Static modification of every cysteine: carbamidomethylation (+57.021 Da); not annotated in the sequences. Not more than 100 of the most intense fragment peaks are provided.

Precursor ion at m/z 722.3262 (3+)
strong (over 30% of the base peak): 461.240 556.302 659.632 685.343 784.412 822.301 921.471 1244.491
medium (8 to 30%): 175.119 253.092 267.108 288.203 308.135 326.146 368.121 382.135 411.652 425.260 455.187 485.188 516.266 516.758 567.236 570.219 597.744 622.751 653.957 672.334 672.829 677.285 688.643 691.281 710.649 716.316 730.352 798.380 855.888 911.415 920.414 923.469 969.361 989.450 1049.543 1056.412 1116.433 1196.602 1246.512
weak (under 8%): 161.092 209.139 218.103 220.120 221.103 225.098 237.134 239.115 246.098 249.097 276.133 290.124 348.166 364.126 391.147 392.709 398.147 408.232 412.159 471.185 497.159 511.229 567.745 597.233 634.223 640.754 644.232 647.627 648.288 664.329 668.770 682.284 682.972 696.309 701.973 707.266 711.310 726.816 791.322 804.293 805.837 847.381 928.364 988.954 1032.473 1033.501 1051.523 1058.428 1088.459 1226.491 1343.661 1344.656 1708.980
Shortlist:
1) TSHEDHDFFQHVEMHLR: 0.99
PTMs: none
Elemental formula: C94H133N29O29S
Calculated mass: 2163.9545 Da
Share of listed intensity explained: 79%
From protein: Splicing factor 3B subunit 3 (SF3B3, Q15393)
Position in protein: 1133-1149
Measured neutral mass: 2163.957 Da
Labelled peaks: a(2) (161.092), y(1) (175.119), internal HV-28 (209.139), internal SH (225.098), internal HV (237.134), internal HE-28 (239.115), internal HE-18 (249.097), internal DH (253.092), internal HE (267.108), internal FQ (276.133), y(2) (288.203), b(3)-18 (308.135), b(3) (326.146), internal HED-18 (364.126), internal DHD (368.121), internal HED (382.135), y(6)(2+) (392.709), internal EMH (398.147), y(3)-17 (408.232), b(7)(2+) (411.652), y(3) (425.260), b(4) (455.187), y(7)(2+) (461.240), b(8)(2+) (485.188), internal EDHD (497.159), internal EMHL (511.229), y(8)-18(2+) (516.266), y(8)-17(2+) (516.758), y(4) (556.302), b(5) (570.219), b(10)(2+) (622.751), y(15)(3+) (659.632), y(10)(2+) (672.334), b(11)-18(2+) (682.284), y(5) (685.343), y(16)(3+) (688.643), b(11)(2+) (691.281), b(6) (707.266), precursor-18(3+) (716.316), y(6) (784.412), y(12)(2+) (798.380), b(7)-18 (804.293), b(7) (822.301), y(13)-17(2+) (847.381), y(13)(2+) (855.888), y(14)-18(2+) (911.415), y(14)(2+) (920.414), y(7) (921.471), b(8) (969.361), y(15)(2+) (988.954), y(16)(2+) (1032.473), y(8) (1049.543), b(9) (1116.433), y(9) (1196.602), b(10)-18 (1226.491), b(10) (1244.491), y(10) (1343.661), y(10) 13C (1344.656)

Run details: Sampled organism(s): Homo sapiens. Sample details: strain: LoVo. The technique used to fragment the peptides was HCD.